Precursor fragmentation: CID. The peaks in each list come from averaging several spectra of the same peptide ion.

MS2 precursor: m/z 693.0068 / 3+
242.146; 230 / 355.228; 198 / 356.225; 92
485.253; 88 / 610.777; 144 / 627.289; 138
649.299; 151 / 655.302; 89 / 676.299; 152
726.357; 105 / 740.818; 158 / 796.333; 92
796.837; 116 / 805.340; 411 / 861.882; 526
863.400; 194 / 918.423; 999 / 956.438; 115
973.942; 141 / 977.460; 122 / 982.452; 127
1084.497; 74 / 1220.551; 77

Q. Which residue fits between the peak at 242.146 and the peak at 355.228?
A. Between the peaks lies a gap of 113.082, matching leucine or isoleucine (L/I), for which the residue mass is 113.084.

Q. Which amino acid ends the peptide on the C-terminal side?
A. Lysine, symbol K.

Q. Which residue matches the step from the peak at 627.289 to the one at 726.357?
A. The spacing comes out at 99.068. That corresponds to valine (V), residue mass 99.068.

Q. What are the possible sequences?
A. IQLIEEMGWNHVSTYEK (very high)

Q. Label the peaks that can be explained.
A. 242.146 is b2, 355.228 is b3, 356.225 is b3 13C, 485.253 is int(LIEE), 610.777 is y10^2, 627.289 is y5, 655.302 is y16^3, 676.299 is y11^2, 726.357 is y6, 740.818 is y12^2, 796.333 is y13-H2O^2, 796.837 is y13-H2O^2 13C, 805.340 is y13^2, 861.882 is y14^2, 918.423 is y15^2, 973.942 is y16-NH3^2, 977.460 is y8, 982.452 is y16^2, 1220.551 is y10